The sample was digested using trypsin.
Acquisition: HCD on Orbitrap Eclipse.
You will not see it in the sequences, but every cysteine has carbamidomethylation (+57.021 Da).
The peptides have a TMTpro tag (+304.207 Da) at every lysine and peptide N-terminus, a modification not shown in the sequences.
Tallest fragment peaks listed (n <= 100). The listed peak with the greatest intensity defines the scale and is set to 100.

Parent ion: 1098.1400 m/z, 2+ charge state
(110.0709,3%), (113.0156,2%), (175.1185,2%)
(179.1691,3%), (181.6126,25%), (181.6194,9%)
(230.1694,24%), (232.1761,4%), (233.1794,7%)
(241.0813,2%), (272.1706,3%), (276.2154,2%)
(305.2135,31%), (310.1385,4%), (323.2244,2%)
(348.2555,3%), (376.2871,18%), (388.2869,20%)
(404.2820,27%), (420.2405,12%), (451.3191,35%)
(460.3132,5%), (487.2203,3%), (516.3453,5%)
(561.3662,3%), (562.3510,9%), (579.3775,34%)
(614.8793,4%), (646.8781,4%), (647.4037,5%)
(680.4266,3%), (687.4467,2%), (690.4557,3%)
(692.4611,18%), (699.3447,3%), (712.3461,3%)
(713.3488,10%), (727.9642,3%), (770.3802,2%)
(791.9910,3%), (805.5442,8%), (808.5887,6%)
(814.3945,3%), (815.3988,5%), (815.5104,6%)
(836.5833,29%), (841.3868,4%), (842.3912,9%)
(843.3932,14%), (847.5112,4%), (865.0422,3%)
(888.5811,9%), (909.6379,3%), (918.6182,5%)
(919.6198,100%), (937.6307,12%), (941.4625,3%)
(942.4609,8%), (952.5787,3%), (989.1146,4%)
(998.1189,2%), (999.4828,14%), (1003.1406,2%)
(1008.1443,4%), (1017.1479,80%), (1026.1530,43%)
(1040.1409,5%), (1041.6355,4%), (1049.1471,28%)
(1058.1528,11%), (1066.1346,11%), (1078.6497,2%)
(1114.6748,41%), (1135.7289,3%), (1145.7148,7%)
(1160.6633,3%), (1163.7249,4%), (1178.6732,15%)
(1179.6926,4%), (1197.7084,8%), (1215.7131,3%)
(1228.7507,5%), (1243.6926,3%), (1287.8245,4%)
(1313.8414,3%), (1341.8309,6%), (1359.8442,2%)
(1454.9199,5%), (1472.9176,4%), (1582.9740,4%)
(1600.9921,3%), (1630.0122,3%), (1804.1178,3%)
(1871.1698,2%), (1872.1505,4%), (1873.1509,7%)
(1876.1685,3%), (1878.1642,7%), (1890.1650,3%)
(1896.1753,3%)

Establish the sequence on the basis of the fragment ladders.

Precursor (2+) at m/z 1098.1400: neutral mass 2194.265 Da.

In the y series, reading runs from the C-terminus and begins at water plus a proton (19.018):
y1 451.3191: +432.3013 = K(+304.21)
y2 579.3775: +128.0584 = Q
y3 692.4611: +113.0836 = L/I
y4 805.5442: +113.0831 = L/I
y5 952.5787: +147.0345 = M(+15.99)
y7 1178.6732: +226.0945 = a gap (could be E + P, in either order)
Subtract the last y ion from the whole peptide (MH+): 1016.60 = residues not identified by this step

Beginning at a proton (1.007), read the b ions from the N-terminus:
b1 404.2820: +403.2747 = V with the terminal +304.21
b2 836.5833: +432.3013 = K(+304.21)
b ion 1243.6926: +407.1093 = residues not identified by this step

The complement of y 1178.6732 lies 181.02 from b 836.5833: T(+79.97)

Together the steps give VKT(+79.97)[gap 226.0945]M(+15.99)LLQK, with each open stretch written as its mass. L = Leu or Ile.

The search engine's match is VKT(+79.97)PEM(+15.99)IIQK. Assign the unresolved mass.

The gap of 226.0945 is PE, calculated 226.095.
Its calculated mass is 2194.262 Da, and the precursor gives 2194.265.

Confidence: 99%
Assignments: 919.6198 = b3-98 | 1114.6748 = y7-64 | 451.3191 = y1 | 579.3775 = y2 | 305.2135 = tag ion | 836.5833 = b2 | 1049.1471 = p-98^2+ | 404.2820 = b1 | 376.2871 = a1 | 692.4611 = y3 | 1178.6732 = y7 | 1066.1346 = p-64^2+ | 888.5811 = y5-64 | 562.3510 = y2-17 | 805.5442 = y4 | 1145.7148 = b5-98 | 808.5887 = a2 | 847.5112 = y9-98^2+ | 646.8781 = b6-98^2+ | 1243.6926 = b5 | 561.3662 = y2-18 | 1160.6633 = y7-18 | 487.2203 = PEM(+15.99)I internal | 952.5787 = y5